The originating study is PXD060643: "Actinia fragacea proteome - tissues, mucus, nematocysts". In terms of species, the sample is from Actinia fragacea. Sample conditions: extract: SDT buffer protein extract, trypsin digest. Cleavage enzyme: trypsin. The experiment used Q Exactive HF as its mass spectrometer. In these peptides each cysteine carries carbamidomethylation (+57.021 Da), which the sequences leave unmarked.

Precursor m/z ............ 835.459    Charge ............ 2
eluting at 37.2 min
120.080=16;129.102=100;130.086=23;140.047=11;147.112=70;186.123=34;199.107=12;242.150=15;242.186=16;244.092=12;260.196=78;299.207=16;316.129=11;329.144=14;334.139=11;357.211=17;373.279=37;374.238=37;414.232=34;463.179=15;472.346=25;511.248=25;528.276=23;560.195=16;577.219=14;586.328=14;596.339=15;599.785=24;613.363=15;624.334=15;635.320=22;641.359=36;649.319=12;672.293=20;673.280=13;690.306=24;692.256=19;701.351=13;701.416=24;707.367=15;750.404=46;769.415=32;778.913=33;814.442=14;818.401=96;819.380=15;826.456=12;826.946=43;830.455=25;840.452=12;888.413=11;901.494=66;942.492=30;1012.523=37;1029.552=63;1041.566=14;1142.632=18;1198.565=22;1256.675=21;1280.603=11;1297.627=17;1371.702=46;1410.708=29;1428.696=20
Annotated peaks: y1 +K (147.112), y2 +L (260.196), y3 +I (373.279), y8 (1029.552), y9 +I (1142.632), b2 +KG (186.123), b5 +NID (528.276), b6 +I (641.359), b11 (1297.627), b11(2+) (649.319), b12 +I (1410.708), y1-H2O (129.102), y1-NH3 (130.086), y2-H2O (242.186), y8-NH3 (1012.523), b5-NH3 (511.248), b6-NH3 (624.334), b11-NH3 (1280.603), a6 (613.363), prec-H2O(2+) (826.456), prec-NH3(2+) (826.946)
Candidate: KGNIDIYTYTQILK (toss-up, 50%) / KGNIDYITYTQILK (long shot, 15%) / KGINDYITYTQILK (long shot, 5%) / something else (long shot, 30%)